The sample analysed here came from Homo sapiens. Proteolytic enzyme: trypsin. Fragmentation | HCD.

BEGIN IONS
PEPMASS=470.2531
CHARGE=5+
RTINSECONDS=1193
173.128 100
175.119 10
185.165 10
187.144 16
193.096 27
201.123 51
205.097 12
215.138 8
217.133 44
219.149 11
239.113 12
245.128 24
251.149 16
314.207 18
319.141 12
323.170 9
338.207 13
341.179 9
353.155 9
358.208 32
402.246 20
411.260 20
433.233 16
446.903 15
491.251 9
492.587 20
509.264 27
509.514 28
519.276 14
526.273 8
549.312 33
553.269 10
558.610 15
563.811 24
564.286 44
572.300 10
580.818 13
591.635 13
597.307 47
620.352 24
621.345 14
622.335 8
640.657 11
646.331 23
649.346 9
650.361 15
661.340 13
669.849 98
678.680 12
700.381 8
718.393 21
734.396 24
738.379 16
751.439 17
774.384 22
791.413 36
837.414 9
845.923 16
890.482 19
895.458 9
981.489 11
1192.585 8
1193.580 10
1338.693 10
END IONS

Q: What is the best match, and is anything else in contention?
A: TVLPFVNTHPDKLRNPC(cam)PNK (99%)

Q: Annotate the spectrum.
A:
358.208 y3
563.811 y9++
1338.693 y11
669.849 y11++
446.903 y11+++
738.379 y12++
492.587 y12+++
526.273 y13+++
845.923 y14++
564.286 y14+++
895.458 y15++
597.307 y15+++
646.331 y16+++
678.680 y17+++
201.123 b2
314.207 b3
411.260 b4
341.179 y3-NH3
981.489 y8-NH3
491.251 y8-NH3++
661.340 y11-NH3++
837.414 y14-NH3++
173.128 a2
217.133 internal PF-CO
239.113 internal TH
245.128 internal PF
353.155 internal NTH

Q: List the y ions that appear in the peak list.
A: y3, y9, y11, y12, y13, y14, y15, y16 and y17.

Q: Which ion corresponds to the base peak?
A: The identity of the m/z 173.128 peak is a2: the first 2 residues (TV), charge 1+, minus CO.